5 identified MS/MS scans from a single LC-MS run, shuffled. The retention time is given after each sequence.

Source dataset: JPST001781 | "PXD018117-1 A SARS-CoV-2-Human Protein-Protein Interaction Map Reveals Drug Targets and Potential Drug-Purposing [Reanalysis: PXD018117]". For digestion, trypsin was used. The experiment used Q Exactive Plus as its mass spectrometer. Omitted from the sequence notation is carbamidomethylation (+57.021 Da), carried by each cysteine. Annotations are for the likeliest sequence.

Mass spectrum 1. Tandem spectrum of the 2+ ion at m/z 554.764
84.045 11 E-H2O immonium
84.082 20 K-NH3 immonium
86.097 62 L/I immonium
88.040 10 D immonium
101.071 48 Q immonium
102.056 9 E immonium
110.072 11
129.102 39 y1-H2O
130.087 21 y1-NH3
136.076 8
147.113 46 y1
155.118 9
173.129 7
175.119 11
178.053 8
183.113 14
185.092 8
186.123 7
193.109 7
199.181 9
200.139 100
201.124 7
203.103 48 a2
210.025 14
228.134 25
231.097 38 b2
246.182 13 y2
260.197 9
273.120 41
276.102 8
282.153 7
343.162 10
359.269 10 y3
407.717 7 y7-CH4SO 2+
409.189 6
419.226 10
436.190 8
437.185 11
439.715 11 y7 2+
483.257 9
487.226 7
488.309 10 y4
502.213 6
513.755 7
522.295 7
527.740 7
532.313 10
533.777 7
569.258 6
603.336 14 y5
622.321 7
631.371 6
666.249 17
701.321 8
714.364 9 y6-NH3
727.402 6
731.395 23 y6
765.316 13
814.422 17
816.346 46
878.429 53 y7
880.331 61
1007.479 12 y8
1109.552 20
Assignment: TEM(ox)QDELVK (99%)
RT: 16.3 min

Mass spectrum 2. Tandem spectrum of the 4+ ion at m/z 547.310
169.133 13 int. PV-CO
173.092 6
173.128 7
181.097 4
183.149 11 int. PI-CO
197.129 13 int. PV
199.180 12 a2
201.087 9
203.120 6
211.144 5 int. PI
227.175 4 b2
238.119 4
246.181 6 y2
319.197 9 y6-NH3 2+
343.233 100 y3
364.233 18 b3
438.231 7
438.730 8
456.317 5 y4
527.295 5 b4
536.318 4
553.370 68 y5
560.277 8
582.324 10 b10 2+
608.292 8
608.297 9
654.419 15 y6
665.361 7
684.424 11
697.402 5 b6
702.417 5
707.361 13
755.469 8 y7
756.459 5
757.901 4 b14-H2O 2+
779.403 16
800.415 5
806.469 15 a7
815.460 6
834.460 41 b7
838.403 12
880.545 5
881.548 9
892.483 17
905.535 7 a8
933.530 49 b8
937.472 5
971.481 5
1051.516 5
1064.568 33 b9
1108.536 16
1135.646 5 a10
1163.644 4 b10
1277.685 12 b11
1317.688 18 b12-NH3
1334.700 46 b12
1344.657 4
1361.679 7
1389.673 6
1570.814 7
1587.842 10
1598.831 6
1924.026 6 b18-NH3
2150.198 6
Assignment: LLHYLGHVMVNGPTTPIPVK (99%)
RT: 34.8 min

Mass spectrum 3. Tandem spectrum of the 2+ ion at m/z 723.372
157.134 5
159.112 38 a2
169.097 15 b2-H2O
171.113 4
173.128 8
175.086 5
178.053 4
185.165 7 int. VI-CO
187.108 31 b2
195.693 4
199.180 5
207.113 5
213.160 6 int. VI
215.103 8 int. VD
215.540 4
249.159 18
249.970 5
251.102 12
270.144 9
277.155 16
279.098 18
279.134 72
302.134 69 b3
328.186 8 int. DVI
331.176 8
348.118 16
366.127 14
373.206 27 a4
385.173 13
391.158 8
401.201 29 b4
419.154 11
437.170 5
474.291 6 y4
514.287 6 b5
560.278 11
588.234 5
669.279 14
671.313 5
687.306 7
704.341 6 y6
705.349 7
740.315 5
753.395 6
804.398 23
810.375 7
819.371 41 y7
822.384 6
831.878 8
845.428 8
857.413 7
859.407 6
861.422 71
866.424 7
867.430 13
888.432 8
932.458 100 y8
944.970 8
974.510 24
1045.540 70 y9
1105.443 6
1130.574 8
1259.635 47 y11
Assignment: SVDVILDDDLVDK (99%)
RT: 40.7 min

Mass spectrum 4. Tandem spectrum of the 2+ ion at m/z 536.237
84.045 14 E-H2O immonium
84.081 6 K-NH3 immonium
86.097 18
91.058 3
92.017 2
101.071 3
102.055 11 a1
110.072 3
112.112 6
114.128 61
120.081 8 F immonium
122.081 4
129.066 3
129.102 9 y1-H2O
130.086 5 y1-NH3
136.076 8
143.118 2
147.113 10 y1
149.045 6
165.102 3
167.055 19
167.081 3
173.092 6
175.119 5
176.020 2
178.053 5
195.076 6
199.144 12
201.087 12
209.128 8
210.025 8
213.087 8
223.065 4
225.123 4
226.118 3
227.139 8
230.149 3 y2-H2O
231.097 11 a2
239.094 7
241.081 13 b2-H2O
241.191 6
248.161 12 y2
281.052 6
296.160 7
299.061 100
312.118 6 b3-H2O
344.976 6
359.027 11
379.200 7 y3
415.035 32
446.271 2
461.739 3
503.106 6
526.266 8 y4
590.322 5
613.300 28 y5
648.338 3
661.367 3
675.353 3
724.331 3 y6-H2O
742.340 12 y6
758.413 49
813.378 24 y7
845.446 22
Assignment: EEAESFMTK (99%)
RT: 22.5 min

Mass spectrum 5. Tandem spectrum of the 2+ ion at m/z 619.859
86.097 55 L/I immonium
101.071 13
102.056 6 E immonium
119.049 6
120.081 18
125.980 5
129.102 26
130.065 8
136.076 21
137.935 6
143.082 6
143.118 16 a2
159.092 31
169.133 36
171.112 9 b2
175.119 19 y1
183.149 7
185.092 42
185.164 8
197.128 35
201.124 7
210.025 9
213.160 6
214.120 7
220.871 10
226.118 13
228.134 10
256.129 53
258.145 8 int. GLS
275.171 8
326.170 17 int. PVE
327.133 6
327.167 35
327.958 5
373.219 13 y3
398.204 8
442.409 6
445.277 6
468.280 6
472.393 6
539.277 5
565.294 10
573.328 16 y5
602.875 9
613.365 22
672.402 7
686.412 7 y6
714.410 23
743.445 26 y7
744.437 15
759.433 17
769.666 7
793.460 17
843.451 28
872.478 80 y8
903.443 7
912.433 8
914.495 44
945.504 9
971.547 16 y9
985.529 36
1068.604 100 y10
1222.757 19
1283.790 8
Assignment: AVPVEGLSLPTR (99%)
RT: 34.9 min